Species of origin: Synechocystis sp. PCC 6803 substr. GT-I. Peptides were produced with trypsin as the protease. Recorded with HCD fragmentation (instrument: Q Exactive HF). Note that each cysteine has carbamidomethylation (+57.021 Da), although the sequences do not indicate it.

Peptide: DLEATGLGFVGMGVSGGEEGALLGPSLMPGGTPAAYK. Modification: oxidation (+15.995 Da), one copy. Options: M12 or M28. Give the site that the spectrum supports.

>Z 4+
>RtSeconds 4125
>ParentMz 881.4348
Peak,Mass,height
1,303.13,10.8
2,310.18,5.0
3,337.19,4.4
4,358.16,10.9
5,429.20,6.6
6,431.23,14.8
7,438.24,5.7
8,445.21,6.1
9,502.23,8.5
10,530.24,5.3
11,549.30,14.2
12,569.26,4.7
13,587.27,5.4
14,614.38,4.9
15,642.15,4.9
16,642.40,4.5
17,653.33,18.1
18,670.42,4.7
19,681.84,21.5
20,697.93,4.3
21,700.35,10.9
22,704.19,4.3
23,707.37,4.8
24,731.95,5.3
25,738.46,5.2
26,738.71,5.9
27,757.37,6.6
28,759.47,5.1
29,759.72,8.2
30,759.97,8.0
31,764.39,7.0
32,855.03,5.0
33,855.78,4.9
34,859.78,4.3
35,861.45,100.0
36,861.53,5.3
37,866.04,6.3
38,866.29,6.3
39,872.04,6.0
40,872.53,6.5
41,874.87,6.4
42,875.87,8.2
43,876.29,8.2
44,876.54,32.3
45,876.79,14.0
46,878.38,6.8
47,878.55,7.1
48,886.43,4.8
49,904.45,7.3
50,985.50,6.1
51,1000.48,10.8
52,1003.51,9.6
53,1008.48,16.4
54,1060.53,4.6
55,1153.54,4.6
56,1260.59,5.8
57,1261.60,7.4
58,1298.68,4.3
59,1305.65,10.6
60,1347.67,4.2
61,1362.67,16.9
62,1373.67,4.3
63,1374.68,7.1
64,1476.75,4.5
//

The site turns out to be M28: DLEATGLGFVGMGVSGGEEGALLGPSLM[Oxidation]PGGTPAAYK. The ions y13++ at 653.33, y14++ at 681.84 and y14 at 1362.67 fit M28 and not M12.

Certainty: 0.99
Fragment assignments: y2 (310.18) | y5 (549.30) | y7 (707.37) | y8 (764.39) | y9 (861.45) | y9++ (431.23) | y10 (1008.48) | y13 (1305.65) | y13++ (653.33) | y14 (1362.67) | y14++ (681.84) | b3 (358.16) | b4 (429.20) | b5 (530.24) | b6 (587.27) | b7 (700.35) | b8 (757.37) | b9 (904.45) | b10 (1003.51) | b11 (1060.53) | b14 (1347.67) | y14-CH4SO (1298.68) | y29-H2O++ (1374.68) | b6-H2O (569.26) | b9-H2O (886.43) | b10-H2O (985.50) | int PSLM[Oxidation] (445.21)